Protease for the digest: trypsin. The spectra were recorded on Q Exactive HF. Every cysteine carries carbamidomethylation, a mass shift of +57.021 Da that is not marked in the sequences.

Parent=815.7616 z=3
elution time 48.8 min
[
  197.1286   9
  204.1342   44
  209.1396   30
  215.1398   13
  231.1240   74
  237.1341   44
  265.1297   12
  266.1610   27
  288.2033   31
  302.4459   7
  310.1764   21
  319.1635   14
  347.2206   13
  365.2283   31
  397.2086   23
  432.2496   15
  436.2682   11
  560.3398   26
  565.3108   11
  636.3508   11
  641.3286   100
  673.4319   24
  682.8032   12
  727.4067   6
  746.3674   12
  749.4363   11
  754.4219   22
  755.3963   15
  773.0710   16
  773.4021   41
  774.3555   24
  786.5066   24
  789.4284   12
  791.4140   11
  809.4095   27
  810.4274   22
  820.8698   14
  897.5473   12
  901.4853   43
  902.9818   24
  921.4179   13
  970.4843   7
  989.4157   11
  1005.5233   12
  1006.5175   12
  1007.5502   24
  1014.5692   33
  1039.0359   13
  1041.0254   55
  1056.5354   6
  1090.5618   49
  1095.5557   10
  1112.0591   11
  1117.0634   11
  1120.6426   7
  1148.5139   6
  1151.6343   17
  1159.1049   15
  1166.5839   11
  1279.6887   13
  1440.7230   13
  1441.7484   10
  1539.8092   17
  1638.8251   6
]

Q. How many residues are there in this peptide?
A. 20 residues in total.

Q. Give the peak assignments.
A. y5 at 641.3286, y17++ at 1041.0254, y18++ at 1090.5618, int. HV at 237.1341, y7 at 901.4853, y19+++ iso1 at 773.4021, y8 at 1014.5692, b3 at 365.2283, int. HV-CO at 209.1396, b2 at 266.1610, b15++ at 902.9818, y3 at 397.2086, y6 at 754.4219, y2 at 310.1764, y9 at 1151.6343, y19+++ at 773.0710, y19++ at 1159.1049, b3-H2O at 347.2206, y10 at 1279.6887, y16++ at 1005.5233, b7 at 749.4363, b10 at 1166.5839, b4 at 436.2682, b6 at 636.3508, b5 at 565.3108

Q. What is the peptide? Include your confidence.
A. KHVAEAICKEQHLFLPFSYK
Certainty: firm, 99%
Probable second peptide in the scan: QLKEHAVEGDCDFQLLKLDGK/3 at m/z 815.08, with y2 at 204.1342, y3 at 319.1635, y4 at 432.2496, y5 at 560.3398, y7 at 786.5066